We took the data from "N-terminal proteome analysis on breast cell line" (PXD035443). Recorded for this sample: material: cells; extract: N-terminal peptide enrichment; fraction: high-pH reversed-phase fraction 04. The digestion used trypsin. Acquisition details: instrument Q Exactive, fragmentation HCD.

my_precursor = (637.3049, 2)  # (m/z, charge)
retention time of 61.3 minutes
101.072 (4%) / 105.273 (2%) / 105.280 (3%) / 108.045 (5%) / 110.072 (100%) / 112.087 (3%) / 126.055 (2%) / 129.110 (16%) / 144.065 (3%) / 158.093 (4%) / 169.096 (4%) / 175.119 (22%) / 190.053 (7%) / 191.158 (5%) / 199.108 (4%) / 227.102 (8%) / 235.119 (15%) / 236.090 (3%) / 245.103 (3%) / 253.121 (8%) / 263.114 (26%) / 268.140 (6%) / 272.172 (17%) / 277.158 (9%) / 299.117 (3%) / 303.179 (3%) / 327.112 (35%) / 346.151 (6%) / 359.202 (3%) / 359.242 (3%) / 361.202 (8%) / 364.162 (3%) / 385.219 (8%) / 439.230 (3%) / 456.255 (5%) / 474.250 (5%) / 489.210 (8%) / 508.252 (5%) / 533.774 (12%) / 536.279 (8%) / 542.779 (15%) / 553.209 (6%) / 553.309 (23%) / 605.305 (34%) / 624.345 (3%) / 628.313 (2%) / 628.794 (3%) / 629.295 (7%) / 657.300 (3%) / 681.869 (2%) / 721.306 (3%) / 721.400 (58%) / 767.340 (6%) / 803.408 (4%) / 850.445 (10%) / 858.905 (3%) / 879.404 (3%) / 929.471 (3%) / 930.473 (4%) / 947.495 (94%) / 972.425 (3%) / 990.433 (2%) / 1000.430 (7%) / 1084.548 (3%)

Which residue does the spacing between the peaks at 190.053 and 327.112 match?
Observed difference: 137.059. Matching residue: histidine (H). Residue mass: 137.059.

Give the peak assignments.
y1	175.12
y3	359.20
y4	456.26
y5	553.31
y5(2+)	277.16
y6	624.35
y7	721.40
y7(2+)	361.20
y8	850.45
y9	947.50
y9(2+)	474.25
y10	1084.55
y10(2+)	542.78
b1	190.05
b2	327.11
b4	553.21
b6	721.31
y1-17	158.09
y4-17	439.23
y5-17	536.28
y9-17	930.47
y10-18(2+)	533.77
b2-64	263.11
b4-64	489.21
b6-64	657.30
a2	299.12
prec-64(2+)	605.31
prec-17(2+)	628.79
int(PA)	169.10
int(PE-28)	199.11
int(PE)	227.10
int(HP)	235.12
int(HPE-18)	346.15
int(HPE)	364.16
imm(H)	110.07
imm(R-17)	112.09

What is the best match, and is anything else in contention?
(ac)-M(ox)HPEPAPPPSR [99%]